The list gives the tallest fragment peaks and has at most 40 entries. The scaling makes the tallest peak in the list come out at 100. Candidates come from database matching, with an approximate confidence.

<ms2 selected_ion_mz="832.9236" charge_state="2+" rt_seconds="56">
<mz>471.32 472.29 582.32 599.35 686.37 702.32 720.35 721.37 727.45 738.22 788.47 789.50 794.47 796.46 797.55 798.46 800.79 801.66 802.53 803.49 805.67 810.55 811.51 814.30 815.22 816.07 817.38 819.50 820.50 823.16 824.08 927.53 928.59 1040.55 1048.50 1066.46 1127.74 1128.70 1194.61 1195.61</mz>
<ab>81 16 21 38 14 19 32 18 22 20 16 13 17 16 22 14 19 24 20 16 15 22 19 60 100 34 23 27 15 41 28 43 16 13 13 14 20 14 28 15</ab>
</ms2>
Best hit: no peptide assigned
Observed mass: 1663.833 Da

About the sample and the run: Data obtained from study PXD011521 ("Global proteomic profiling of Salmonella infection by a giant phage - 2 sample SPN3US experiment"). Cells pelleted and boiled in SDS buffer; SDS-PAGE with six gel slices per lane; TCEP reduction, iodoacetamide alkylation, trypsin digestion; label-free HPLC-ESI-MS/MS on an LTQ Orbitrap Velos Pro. Peptides were generated by digestion with trypsin. Instrument = LTQ Orbitrap Velos. Fragments were measured at unit resolution, so match them within 0.5 m/z.